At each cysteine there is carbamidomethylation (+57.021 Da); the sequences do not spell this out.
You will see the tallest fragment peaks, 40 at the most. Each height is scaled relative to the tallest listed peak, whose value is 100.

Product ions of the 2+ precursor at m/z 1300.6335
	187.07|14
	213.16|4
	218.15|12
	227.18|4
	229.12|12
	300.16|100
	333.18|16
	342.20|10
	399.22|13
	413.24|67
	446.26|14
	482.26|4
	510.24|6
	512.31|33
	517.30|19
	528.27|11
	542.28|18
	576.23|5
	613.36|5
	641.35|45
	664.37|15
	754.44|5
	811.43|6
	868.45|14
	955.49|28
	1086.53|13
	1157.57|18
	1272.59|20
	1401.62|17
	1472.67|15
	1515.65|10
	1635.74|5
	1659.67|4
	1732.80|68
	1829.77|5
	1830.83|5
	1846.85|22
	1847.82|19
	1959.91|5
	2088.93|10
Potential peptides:
* DALLVEINPYAEDAMSGFFALDAK, 99%
Molecular formula: C118H178N26O38S | Error: +0.3 ppm | Share of listed intensity explained: 85% | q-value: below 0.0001 | Species: Drosophila melanogaster
Explained peaks:
300.16: b3
1732.80: b16
413.24: b4
641.35: b6
512.31: b5
955.49: y9
1846.85: y17
1272.59: y12
517.30: y5
1157.57: y11
1401.62: y13
333.18: y3
664.37: y6
1472.67: y14
868.45: y8
187.07: b2
446.26: y4
1086.53: y10
229.12: internal VE
218.15: y2
342.20: internal LVE
811.43: y7
576.23: internal PYAED
613.36: a6
1635.74: y15
1959.91: y18
754.44: b7
227.18: internal LL
213.16: internal LV

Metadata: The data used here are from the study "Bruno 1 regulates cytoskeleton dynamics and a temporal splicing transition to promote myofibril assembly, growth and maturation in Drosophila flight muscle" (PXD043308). Sample source (organism): Drosophila melanogaster. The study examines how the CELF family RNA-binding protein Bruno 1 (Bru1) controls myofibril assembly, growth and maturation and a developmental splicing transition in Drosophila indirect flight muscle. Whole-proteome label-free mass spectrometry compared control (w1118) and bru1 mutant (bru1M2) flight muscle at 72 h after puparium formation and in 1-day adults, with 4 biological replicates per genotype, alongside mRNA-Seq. Digestion protease: trypsin. The measurements used Q Exactive HF as the mass spectrometer and HCD for fragmentation.